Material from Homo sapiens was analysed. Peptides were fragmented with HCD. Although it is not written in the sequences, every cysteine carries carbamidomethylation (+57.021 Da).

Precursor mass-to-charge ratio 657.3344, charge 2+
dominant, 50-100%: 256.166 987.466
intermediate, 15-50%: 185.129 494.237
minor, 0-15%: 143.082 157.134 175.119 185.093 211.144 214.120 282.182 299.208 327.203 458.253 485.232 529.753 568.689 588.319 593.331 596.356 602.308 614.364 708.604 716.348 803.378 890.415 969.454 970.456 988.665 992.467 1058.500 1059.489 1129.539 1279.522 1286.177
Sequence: LAAAPSSNGSPWR (99%)
PTMs: none | Elemental formula: C57H88N18O18 | Protein's organism: Homo sapiens | Precursor neutral mass: 1312.654 Da
Ions assigned: 175.119 is y1, 458.253 is y3, 602.308 is y5, 716.348 is y6, 803.378 is y7, 890.415 is y8, 987.466 is y9, 494.237 is y9++, 1058.500 is y10, 529.753 is y10++, 1129.539 is y11, 185.129 is b2, 256.166 is b3, 327.203 is b4, 969.454 is y9-H2O, 485.232 is y9-H2O++, 157.134 is a2, 299.208 is a4, 143.082 is AA internal, 185.093 is PS internal, 214.120 is AAA internal